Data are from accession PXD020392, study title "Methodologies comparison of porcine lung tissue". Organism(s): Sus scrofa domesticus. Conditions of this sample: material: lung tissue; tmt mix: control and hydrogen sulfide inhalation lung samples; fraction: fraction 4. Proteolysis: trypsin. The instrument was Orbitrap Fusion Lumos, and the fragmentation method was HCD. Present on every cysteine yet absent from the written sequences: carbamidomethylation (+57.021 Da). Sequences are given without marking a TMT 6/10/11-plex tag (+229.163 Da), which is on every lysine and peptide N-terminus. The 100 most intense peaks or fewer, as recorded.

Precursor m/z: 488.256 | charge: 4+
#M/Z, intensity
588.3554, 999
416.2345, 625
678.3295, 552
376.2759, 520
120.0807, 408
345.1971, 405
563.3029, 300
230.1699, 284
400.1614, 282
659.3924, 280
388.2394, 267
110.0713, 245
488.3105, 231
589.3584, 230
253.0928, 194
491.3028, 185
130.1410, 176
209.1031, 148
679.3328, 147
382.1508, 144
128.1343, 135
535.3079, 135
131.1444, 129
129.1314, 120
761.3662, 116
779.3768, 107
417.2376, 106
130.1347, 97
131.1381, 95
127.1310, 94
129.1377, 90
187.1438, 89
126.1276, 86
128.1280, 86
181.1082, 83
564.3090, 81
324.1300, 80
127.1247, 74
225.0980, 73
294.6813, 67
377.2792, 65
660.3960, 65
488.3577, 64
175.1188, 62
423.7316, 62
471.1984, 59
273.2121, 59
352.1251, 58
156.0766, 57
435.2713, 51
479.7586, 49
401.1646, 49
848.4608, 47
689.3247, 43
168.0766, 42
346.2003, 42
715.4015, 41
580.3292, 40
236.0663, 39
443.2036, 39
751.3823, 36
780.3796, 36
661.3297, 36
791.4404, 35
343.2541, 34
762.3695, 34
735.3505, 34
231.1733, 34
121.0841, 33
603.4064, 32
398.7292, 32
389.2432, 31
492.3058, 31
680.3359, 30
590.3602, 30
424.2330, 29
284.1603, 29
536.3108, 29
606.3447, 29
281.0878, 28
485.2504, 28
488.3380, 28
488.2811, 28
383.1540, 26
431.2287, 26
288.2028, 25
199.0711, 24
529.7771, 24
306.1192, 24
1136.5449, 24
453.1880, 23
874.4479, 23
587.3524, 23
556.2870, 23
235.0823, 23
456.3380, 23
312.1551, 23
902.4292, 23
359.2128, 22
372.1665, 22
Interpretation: DAFDTLFDHAPDK 99%
Chemical formula: C83[13C]8H134N18[15N]2O27
Monoisotopic mass: 1948.9936 Da
Explained intensity: 82%
Bonds covered: 11 of 12
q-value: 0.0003
Neutral mass: 1948.995 Da
Fragment matches:
imm H	110.0713
imm F	120.0807
imm F iso1	121.0841
reporter ion	126.1276
reporter ion	127.1247
reporter ion	127.1310
reporter ion	128.1280
reporter ion	128.1343
reporter ion	129.1314
reporter ion	129.1377
reporter ion	130.1347
reporter ion	130.1410
reporter ion	131.1381
reporter ion	131.1444
internal HA-28	181.1082
internal HA	209.1031
internal DH-28	225.0980
whole tag	230.1699
whole tag iso1	231.1733
internal DH	253.0928
y3^2	294.6813
internal DHA	324.1300
b1	345.1971
b1 iso1	346.2003
y1	376.2759
y1 iso1	377.2792
a2	388.2394
a2 iso1	389.2432
y5^2	398.7292
internal FDH	400.1614
internal FDH iso1	401.1646
b2	416.2345
b2 iso1	417.2376
internal FDHA	471.1984
y2	491.3028
y2 iso1	492.3058
y7^2	529.7771
a3	535.3079
a3 iso1	536.3108
b3	563.3029
b3 iso1	564.3090
y3	588.3554
y3 iso1	589.3584
y3 iso2	590.3602
y4	659.3924
y4 iso1	660.3960
b4	678.3295
b4 iso1	679.3328
b4 iso2	680.3359
a5	751.3823
b5-18	761.3662
b5-18 iso1	762.3695
b5	779.3768
b5 iso1	780.3796
b6-18	874.4479
b8-18	1136.5449